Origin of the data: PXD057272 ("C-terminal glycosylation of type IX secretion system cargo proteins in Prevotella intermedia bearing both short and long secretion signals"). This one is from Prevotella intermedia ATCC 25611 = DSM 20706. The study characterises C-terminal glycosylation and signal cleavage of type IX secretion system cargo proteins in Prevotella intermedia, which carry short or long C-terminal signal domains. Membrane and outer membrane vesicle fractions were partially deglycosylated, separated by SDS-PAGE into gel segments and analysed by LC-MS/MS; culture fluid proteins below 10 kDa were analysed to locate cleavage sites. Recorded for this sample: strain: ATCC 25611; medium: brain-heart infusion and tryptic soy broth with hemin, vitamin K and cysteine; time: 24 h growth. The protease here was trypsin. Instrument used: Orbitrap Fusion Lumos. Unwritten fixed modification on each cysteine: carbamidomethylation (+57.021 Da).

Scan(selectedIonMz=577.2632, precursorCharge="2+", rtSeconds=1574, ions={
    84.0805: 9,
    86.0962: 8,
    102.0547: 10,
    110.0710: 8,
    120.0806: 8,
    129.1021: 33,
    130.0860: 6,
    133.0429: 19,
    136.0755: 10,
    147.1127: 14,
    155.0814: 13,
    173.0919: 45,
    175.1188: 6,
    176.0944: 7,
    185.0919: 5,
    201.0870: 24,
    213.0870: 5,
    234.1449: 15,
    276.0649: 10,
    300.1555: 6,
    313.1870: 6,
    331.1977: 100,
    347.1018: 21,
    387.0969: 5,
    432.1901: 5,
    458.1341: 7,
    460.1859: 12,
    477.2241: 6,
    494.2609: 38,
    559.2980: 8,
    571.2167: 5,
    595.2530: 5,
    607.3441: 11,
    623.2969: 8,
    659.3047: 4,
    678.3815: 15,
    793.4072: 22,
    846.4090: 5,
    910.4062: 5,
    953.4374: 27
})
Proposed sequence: AECDALYPSK
Est. probability: 99%
Other possibilities: -
Mass error: -0.2 ppm | Matched intensity: 83% | Backbone bonds with an ion: 8 of 9 | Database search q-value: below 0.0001 | Order not shown by the fragments: A1-E2
Ion assignments:
84.0805 Imm-K-NH3
86.0962 Imm-L/I
102.0547 Imm-E
129.1021 y1-H2O
130.0860 y1-NH3
133.0429 Imm-C(cam)
136.0755 Imm-Y
147.1127 y1
173.0919 a2
185.0919 internal PS
201.0870 b2
234.1449 y2
276.0649 internal CD
300.1555 internal DAL
313.1870 y3-H2O
331.1977 y3
347.1018 internal CDA
458.1341 b4-H2O
460.1859 internal CDAL
477.2241 y8++
494.2609 y4
607.3441 y5
678.3815 y6
793.4072 y7
953.4374 y8